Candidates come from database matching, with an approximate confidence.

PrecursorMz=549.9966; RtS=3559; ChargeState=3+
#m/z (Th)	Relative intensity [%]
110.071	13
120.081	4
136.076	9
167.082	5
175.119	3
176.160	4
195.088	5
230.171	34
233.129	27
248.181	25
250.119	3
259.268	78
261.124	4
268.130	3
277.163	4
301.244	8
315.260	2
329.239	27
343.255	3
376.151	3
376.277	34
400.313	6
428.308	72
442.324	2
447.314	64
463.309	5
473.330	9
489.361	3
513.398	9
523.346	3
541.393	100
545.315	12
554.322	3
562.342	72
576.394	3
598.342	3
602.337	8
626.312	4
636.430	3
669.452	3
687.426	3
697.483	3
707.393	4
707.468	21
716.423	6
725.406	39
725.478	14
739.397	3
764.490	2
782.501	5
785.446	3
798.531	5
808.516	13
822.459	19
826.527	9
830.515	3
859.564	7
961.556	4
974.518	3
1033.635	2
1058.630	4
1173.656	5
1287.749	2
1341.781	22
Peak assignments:
y1	376.28
y2	447.31
y3	562.34
y4	725.41
y5	822.46
b1	329.24
b2	428.31
b3	541.39
b5	725.48
b6	826.53
y3-NH3	545.32
y4-H2O	707.39
b5-H2O	707.47
b6-H2O	808.52
a1	301.24
a2	400.31
a3	513.40
a5	697.48
a6	798.53
internal PY-CO	233.13
internal PY	261.12
internal PYD	376.15
imm Y	136.08
tag ion	230.17
Peptide matches:
1) (tmt)-VVIPSTPYDAK(tmt), probability 0.99
Mass error: +1.9 ppm
Intensity explained: 69%
Bond coverage: 9 of 10
Protein match: Pyruvate dehydrogenase E1 component subunit beta (pdhB, P21882)
Residues the ladder does not order: P4-S5
Probably co-isolated: (tmt)-K(tmt)QDIDDM(ox)IELFK(tmt), 4+, precursor 550.32. Ions: y2 523.35, y3 636.43, b3 830.52, b5 1058.63, b6 1173.66

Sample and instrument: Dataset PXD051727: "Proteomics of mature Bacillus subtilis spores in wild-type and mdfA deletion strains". The sample was taken from Bacillus subtilis PY79. Conditions of this sample: strain: PY79; material: mature spores; extract: high pH reversed-phase peptide fraction; fraction: 5. The peptides come from proteins digested with trypsin. Analysis was carried out on Orbitrap Fusion.